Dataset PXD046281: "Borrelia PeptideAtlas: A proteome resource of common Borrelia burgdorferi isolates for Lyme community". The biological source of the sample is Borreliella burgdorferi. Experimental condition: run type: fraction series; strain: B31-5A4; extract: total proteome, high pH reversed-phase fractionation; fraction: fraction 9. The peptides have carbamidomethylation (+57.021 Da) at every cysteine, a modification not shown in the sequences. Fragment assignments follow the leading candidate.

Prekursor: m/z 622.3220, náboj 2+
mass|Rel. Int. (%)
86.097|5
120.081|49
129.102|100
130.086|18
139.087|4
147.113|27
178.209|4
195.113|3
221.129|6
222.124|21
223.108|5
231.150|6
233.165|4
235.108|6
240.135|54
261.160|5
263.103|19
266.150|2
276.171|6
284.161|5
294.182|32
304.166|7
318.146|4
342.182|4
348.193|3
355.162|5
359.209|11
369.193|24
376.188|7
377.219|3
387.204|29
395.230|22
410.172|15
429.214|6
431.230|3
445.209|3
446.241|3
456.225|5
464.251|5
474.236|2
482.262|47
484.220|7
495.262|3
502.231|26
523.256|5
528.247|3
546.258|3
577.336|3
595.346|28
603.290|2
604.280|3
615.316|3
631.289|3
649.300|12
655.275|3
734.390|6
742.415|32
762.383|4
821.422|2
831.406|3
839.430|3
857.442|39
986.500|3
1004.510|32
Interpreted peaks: 147.113 is y1, 294.182 is y2, 395.230 is y3, 482.262 is y4, 595.346 is y5, 742.415 is y6, 857.442 is y7, 1004.510 is y8, 240.135 is b2, 387.204 is b3, 502.231 is b4, 649.300 is b5, 762.383 is b6, 129.102 is y1-H2O, 130.086 is y1-NH3, 276.171 is y2-H2O, 377.219 is y3-H2O, 464.251 is y4-H2O, 577.336 is y5-H2O, 839.430 is y7-H2O, 986.500 is y8-H2O, 222.124 is b2-H2O, 223.108 is b2-NH3, 369.193 is b3-H2O, 484.220 is b4-H2O, 631.289 is b5-H2O, 831.406 is b7-H2O, 359.209 is a3, 474.236 is a4, 734.390 is a6, 233.165 is internal FL-CO, 235.108 is internal FD-CO, 261.160 is internal FL, 263.103 is internal FD, 348.193 is internal FLS, 376.188 is internal DFL, 410.172 is internal FDF, 523.256 is internal FDFL, 86.097 is immonium L/I, 120.081 is immonium F
Proposed sequence: (pyro)-EKFDFLSTFK
Match confidence: almost certain, 99%
Modifications: cyclisation to pyroglutamate on the N-terminus | Chemical formula: C61H86N12O16 | Precursor mass error: +0.8 ppm | Observed mass: 1242.629 Da | Stretches of unproven order: E1-K2